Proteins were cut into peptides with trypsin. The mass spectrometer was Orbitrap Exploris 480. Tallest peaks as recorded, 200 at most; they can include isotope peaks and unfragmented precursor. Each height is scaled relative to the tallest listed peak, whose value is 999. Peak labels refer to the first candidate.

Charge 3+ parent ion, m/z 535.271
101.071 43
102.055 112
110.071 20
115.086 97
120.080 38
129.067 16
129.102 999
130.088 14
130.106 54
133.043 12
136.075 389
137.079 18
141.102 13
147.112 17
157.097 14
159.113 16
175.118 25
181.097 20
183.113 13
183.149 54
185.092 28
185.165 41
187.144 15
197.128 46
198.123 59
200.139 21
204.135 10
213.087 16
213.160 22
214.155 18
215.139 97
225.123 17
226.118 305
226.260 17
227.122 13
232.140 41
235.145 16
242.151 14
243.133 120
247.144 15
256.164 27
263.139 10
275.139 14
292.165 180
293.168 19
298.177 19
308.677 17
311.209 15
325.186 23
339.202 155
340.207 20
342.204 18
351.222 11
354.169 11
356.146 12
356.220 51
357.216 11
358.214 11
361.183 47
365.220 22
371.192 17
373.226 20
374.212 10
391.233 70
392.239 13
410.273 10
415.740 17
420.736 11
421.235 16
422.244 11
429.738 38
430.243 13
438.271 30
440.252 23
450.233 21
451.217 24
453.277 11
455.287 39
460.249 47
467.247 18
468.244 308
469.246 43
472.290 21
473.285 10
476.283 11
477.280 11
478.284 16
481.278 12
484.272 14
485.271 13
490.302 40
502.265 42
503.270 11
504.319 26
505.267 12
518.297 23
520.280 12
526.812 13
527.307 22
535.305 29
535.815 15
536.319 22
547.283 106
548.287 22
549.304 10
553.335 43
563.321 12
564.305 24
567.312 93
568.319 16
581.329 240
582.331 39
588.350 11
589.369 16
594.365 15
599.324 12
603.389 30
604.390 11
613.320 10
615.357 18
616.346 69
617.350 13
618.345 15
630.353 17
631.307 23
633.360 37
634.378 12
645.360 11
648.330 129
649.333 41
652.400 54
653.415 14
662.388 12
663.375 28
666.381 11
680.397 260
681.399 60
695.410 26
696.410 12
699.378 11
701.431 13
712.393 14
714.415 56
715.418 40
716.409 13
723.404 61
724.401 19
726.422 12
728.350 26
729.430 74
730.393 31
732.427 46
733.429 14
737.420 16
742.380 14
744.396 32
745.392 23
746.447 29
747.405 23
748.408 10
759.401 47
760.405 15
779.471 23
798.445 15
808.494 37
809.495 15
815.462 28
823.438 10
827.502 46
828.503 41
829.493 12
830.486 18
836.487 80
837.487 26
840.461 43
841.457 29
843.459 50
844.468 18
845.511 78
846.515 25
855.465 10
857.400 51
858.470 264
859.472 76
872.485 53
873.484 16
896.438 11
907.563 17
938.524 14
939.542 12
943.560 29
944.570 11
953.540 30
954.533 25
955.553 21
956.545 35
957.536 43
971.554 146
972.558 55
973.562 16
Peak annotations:
m/z 102.055: immonium E
m/z 120.080: immonium F
m/z 157.097: a2
m/z 175.118: y1
m/z 181.097: y3^2
m/z 185.092: b2
m/z 232.140: y2
m/z 298.177: b3
m/z 361.183: y3
m/z 460.249: y4
m/z 502.265: b5
m/z 503.270: b5 13C
m/z 547.283: y5
m/z 548.287: y5 13C
m/z 599.324: b6
m/z 631.307: y6-17
m/z 648.330: y6
m/z 649.333: y6 13C
m/z 728.350: b7
m/z 747.405: y7
m/z 748.408: y7 13C
m/z 857.400: b8
Candidate: SPIFGPEEVTSVEGR - 0.90
Formula: C70H110N18O25
Theoretical neutral mass: 1602.7890 Da
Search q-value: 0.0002
Precursor neutral mass: 1602.791 Da
Stretches of unproven order: S1-P2, F4-G5